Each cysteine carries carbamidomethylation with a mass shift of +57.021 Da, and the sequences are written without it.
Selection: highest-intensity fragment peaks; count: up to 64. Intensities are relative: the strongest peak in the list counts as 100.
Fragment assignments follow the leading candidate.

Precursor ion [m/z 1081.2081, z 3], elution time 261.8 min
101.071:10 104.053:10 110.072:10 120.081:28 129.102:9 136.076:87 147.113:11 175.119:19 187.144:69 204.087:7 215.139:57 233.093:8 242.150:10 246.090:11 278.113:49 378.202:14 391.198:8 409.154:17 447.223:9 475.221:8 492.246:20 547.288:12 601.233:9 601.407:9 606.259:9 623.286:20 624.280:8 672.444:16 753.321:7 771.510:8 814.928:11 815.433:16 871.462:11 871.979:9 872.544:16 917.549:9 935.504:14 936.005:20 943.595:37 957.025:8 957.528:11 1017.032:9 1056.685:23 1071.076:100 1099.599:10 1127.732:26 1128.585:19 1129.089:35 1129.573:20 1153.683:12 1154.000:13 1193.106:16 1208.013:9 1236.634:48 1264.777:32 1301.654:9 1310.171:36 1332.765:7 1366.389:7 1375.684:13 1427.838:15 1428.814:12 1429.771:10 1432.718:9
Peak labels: 101.07 imm. Q, 104.05 imm. M, 110.07 imm. H, 120.08 imm. F, 136.08 imm. Y, 175.12 y1+, 187.14 a2+, 215.14 b2+, 246.09 NM internal, 278.11 YN internal, 378.20 b3+, 391.20 LYN internal, 409.15 YNM internal, 475.22 b4-NH3+, 492.25 b4+, 601.23 PMEQD internal, 601.41 y5+, 606.26 b5-NH3+, 623.29 b5+, 672.44 y6+, 753.32 b6-NH3+, 771.51 y7+, 872.54 y8+, 943.60 y9+, 957.03 y17++, 957.53 y17++ M+1, 1056.69 y10+, 1071.08 y19++, 1127.73 y11+, 1128.59 y20++, 1129.09 y20++ M+1, 1193.11 y21++, 1236.63 y22++, 1264.78 y12+, 1301.65 y23-NH3++, 1310.17 y23++, 1375.68 y24++, 1427.84 y13+, 1432.72 y25++
Proposed peptide: TLYNMFSEDPMEQDLYHAIATVASLLLR [confident, 99%]
Modifications: none | Elemental formula: C145H225N35O45S2 | Precursor mass error: +5.8 ppm | Matched intensity: 78% | Organism: Homo sapiens | Residues the ladder does not order: T1-L2, P10-M11, E12-L15, S24-L27

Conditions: Biological source: Homo sapiens. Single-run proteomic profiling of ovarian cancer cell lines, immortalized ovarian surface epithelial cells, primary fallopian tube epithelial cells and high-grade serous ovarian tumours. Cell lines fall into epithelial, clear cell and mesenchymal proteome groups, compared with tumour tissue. The sample: material: cell line; strain: SNU119. The digestion used trypsin. Fragmentation mode: HCD.